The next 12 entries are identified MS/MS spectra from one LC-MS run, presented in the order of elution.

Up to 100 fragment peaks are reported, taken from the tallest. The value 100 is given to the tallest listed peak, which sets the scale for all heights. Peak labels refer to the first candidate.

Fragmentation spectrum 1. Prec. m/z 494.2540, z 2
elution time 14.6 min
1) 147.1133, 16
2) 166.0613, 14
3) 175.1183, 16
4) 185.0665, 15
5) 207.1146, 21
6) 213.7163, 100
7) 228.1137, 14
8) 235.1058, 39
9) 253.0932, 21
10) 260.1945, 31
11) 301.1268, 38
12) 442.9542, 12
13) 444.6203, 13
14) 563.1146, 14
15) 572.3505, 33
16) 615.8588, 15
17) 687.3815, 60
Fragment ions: y1 175.1183; y5 572.3505; y6 687.3815; b2 301.1268
Peptide: YHDAVVQR
Est. probability: 90%
Matched intensity: 31%
Backbone bonds with an ion: 3 of 7

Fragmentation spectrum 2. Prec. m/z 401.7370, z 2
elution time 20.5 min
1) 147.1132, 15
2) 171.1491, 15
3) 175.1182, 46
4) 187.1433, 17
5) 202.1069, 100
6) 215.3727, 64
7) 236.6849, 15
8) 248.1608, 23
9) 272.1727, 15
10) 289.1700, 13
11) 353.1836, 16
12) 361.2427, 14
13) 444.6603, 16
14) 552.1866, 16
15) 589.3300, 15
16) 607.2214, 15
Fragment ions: y1 147.1132; y2 248.1608; y3 361.2427; b3-H2O 353.1836
Peptide: EQLALTK
Est. probability: 90%
Matched intensity: 17%
Backbone bonds with an ion: 3 of 6

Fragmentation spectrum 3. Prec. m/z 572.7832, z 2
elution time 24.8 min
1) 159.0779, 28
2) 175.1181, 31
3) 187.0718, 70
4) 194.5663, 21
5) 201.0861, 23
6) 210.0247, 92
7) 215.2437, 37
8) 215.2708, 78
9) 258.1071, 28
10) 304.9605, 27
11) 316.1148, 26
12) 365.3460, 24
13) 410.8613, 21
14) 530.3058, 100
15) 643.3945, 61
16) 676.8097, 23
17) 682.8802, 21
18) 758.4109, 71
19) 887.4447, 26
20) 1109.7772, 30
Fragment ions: y1 175.1181; y6 530.3058; y7 643.3945; y8 758.4109; y9 887.4447; b2 187.0718; b3 258.1071; a2 159.0779; int AE 201.0861; int DAE 316.1148
Peptide: ADAEDLGGGAIR
Est. probability: 99%
Matched intensity: 55%
Backbone bonds with an ion: 6 of 11

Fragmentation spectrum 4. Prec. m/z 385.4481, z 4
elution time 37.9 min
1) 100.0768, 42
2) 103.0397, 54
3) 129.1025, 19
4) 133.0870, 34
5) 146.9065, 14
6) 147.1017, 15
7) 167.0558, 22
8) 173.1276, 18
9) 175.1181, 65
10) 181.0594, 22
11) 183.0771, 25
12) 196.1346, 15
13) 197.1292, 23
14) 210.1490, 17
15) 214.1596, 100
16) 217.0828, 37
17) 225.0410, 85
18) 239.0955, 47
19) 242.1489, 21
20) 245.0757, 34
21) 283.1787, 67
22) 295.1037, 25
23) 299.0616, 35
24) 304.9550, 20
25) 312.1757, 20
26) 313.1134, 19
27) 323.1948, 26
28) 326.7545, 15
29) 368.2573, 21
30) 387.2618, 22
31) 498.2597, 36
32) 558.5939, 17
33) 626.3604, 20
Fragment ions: y1 175.1181; y2 312.1757; y3 498.2597; b2 245.0757; a2 217.0828
Peptide: DELQAQIDKWHR
Est. probability: 90%
Matched intensity: 18%
Backbone bonds with an ion: 4 of 11

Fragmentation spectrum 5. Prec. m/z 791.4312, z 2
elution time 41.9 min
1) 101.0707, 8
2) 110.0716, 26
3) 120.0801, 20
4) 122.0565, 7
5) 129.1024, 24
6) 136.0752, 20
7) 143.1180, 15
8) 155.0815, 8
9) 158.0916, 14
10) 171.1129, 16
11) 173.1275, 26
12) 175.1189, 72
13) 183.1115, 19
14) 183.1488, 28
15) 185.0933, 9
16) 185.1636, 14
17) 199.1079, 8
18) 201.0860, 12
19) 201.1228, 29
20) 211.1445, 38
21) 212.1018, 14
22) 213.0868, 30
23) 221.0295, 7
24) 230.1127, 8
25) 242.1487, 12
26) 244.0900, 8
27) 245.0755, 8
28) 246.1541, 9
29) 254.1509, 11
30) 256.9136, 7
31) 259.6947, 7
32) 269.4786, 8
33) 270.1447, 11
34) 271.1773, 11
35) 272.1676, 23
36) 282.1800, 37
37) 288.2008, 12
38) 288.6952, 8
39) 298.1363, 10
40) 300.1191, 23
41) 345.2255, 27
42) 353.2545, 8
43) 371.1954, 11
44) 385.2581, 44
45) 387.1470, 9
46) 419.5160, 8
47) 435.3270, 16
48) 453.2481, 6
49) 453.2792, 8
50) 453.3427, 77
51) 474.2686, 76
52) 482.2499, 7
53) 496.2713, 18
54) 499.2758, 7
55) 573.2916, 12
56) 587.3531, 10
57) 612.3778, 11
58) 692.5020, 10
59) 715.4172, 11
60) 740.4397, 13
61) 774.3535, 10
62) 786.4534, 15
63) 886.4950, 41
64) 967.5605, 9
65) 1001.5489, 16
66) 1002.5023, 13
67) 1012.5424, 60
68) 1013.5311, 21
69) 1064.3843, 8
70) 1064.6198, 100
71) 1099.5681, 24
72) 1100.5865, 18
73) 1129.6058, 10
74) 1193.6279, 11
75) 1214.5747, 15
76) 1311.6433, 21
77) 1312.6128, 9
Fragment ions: y1 175.1189; y2 288.2008; y3 385.2581; y5 612.3778; y6 740.4397; y8 967.5605; y9 1064.6198; b2 201.1228; y1-NH3 158.0916; y2-NH3 271.1773; b2-H2O 183.1115; b3-H2O 270.1447; b4-H2O 371.1954; a2 173.1275; int PNLQ 453.2481; imm Q 101.0707
Peptide: LSSTEPNLQNIPIR
Est. probability: 99%
Matched intensity: 27%
Backbone bonds with an ion: 8 of 13
Likely co-fragmented peptide: LSAPDSPEAQDLLAR (2+, m/z 791.91): y2 246.1541; y5 587.3531; y9 1012.5424; y10 1099.5681; y12 1311.6433

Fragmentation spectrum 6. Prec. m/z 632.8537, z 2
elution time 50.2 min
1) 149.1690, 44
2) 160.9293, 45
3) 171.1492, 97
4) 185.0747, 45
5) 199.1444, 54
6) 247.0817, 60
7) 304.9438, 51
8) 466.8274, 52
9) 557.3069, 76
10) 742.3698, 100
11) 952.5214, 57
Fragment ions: y5 557.3069; y7 742.3698; y9 952.5214; b2 199.1444; a2 171.1492
Peptide: VVNPLGQPIDGR
Est. probability: 90%
Matched intensity: 56%
Backbone bonds with an ion: 4 of 11

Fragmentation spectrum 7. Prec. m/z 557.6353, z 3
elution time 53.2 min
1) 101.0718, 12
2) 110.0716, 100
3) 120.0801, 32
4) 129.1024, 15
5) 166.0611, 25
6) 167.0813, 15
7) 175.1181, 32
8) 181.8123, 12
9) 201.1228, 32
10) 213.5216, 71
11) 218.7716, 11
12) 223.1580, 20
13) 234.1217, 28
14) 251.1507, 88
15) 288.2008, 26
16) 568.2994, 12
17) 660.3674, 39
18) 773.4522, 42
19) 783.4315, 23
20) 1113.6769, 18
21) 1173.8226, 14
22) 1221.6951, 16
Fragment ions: y1 175.1181; y2 288.2008; y4 660.3674; y5 773.4522; b2 251.1507; a2 223.1580; imm Q 101.0718; imm H 110.0716
Peptide: LHQVDPAHLWWIR
Est. probability: 90%
Matched intensity: 53%
Backbone bonds with an ion: 5 of 12

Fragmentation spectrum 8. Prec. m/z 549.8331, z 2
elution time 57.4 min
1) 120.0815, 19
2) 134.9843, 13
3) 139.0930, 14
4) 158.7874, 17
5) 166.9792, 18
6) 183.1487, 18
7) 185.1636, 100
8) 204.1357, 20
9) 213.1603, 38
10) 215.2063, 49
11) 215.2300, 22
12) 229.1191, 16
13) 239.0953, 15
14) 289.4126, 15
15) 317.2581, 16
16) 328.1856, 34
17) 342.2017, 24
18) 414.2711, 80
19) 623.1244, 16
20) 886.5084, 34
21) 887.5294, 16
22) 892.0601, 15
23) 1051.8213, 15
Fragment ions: y2 204.1357; y4 414.2711; y8 886.5084; b2 213.1603; b3 328.1856; a2 185.1636; int ID 229.1191; int IDL 342.2017
Peptide: VIDLIMPIGK
Est. probability: 90%
Matched intensity: 55%
Backbone bonds with an ion: 4 of 9

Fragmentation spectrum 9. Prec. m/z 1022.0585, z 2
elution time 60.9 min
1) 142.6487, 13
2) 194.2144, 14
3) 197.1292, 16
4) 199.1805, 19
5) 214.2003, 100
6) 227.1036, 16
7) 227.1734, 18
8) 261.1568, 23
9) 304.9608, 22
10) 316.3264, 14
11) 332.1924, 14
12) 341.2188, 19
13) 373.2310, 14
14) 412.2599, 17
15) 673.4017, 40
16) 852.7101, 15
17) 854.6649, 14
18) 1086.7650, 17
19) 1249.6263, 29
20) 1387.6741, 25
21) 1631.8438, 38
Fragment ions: y7 673.4017; y13 1249.6263; y17 1631.8438; b2 227.1734; b3 341.2188; b4 412.2599; a2 199.1805
Peptide: LLNAPVSVSATTTDGLGLTGR
Est. probability: 90%
Matched intensity: 36%
Backbone bonds with an ion: 5 of 20

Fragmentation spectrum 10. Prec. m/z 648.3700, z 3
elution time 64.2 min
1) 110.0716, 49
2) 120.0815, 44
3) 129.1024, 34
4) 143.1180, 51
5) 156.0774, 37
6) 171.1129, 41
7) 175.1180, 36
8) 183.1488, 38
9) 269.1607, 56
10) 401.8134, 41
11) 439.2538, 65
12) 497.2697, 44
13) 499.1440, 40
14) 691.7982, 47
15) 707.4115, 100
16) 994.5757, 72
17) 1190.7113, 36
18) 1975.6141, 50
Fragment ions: y1 156.0774; y2 269.1607; y4 497.2697; y6 707.4115; b10 994.5757; int GL-CO 143.1180; int GL 171.1129; int PLLD 439.2538; imm H 110.0716
Peptide: IAERPGLTVGLEPLLDLH
Est. probability: 90%
Matched intensity: 58%
Backbone bonds with an ion: 5 of 17

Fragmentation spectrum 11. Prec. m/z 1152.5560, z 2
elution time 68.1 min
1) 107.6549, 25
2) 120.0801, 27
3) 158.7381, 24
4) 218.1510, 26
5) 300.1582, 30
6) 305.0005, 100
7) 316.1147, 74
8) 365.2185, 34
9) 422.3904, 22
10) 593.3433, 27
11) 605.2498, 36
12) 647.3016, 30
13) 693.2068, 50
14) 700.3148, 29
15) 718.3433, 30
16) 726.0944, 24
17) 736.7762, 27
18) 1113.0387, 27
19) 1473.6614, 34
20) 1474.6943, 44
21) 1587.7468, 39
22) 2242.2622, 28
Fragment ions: y2 218.1510; y3 365.2185; y14 1473.6614; b3 300.1582; b6 647.3016; b7 718.3433; y13-NH3++ 700.3148; int ADE 316.1147; imm F 120.0801
Peptide: LADEAFALGGQTSAESYLDFAK
Est. probability: 90%
Matched intensity: 40%
Backbone bonds with an ion: 6 of 21

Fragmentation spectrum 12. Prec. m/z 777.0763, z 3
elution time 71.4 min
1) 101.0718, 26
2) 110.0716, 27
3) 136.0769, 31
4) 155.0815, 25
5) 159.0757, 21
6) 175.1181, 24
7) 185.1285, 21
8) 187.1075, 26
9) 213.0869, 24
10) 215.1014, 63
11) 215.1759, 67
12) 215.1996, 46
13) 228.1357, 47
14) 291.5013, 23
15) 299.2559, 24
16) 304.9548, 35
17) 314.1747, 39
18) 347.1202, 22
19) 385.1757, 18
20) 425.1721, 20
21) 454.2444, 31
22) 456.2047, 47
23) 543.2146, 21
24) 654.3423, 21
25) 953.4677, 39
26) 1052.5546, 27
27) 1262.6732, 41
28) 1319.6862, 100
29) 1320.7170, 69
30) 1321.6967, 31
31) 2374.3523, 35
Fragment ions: y1 175.1181; y4 454.2444; y6 654.3423; y9 953.4677; y10 1052.5546; y12 1262.6732; y13 1319.6862; b2 215.1014; b3 314.1747; a2 187.1075; int GP 155.0815; int AI 185.1285; int PD 213.0869; int PDTAA 456.2047; imm Q 101.0718; imm H 110.0716
Peptide: VDVQPDTAAIGPLVDALAEHAAR
Est. probability: 90%
Matched intensity: 53%
Backbone bonds with an ion: 9 of 22

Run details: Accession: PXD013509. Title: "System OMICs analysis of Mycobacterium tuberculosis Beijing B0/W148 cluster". Sample from Mycobacterium tuberculosis. Proteogenomic and multi-omics characterisation of Mycobacterium tuberculosis strain RUS_B0, a representative of the Beijing B0/W148 cluster, compared with reference strain H37Rv. Label-free proteomics of cultured cells was combined with genome and RNA-seq data to find expression differences, correct gene start sites and identify new genes; the H37Rv proteome came from a separate dataset. Sample details: material: cells; medium: Middlebrook 7H9 with OADC; extract: whole-cell lysate, in-gel trypsin digest. The protease here was trypsin. Recorded on Q Exactive.